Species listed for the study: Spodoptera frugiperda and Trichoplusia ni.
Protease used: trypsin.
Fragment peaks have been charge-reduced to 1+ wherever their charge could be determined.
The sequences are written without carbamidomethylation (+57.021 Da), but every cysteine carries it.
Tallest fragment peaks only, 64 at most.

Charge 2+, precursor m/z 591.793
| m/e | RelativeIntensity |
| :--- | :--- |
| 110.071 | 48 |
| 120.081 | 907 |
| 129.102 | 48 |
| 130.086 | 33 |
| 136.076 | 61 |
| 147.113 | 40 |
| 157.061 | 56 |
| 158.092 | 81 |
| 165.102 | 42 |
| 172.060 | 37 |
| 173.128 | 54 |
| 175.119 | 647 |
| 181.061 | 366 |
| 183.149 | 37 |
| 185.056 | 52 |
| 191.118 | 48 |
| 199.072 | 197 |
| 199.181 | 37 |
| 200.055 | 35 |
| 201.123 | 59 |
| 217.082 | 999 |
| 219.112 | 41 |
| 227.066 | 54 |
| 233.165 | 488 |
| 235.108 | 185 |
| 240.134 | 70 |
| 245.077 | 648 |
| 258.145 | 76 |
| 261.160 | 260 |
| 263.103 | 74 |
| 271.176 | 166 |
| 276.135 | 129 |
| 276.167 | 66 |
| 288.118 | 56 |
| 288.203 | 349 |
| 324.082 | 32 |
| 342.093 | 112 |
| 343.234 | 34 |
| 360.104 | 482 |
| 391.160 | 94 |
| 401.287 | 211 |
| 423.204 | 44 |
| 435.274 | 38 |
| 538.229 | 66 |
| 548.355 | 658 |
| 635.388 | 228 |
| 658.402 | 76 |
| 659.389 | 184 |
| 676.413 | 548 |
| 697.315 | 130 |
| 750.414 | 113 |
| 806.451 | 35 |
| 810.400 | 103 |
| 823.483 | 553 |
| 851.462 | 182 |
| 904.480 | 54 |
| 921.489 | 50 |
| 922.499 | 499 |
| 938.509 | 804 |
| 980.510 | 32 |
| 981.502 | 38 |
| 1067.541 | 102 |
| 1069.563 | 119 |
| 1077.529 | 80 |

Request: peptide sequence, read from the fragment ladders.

The precursor at m/z 591.793 with charge 2+ has a neutral mass of 1181.571 Da.

For the y series, read from the C-terminus and start from water plus a proton (19.018):
y1 175.119: +156.101 = R
y2 288.203: +113.084 = L/I
y3 401.287: +113.084 = L/I
y4 548.355: +147.068 = F
y5 676.413: +128.058 = Q
y6 823.483: +147.070 = F
y7 938.509: +115.026 = D
From the last y ion to the whole peptide (MH+): 244.07 = a gap that could be D + E, or M(+15.99) + P

b ladder from the N-terminus, baseline proton = 1.007:
b2 245.077: +244.070 = a gap that could be D + E, or M(+15.99) + P
b3 360.104: +115.027 = D

Putting the steps together: [244.070 Da]DFQFLLR. This is not a full sequence. Each L may be isoleucine.

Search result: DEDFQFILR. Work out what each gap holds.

The gap of 244.070 is DE, calculated 244.070.
Its calculated mass is 1181.572 Da, and the precursor gives 1181.571.

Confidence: 99%
Interpreted peaks: imm F at 120.081; y1-NH3 at 158.092; y1 at 175.119; a2 at 217.082; b2-H2O at 227.066; internal FI-CO at 233.165; internal DF-CO at 235.108; b2 at 245.077; internal FI at 261.160; internal DF at 263.103; y2-NH3 at 271.176; internal FQ at 276.135; y2 at 288.203; b3-H2O at 342.093; b3 at 360.104; internal DFQ at 391.160; y3 at 401.287; internal FQF at 423.204; internal DFQF at 538.229; y4 at 548.355; y5-NH3 at 659.389; y5 at 676.413; y6-NH3 at 806.451; y6 at 823.483; y7-NH3 at 921.489; y7 at 938.509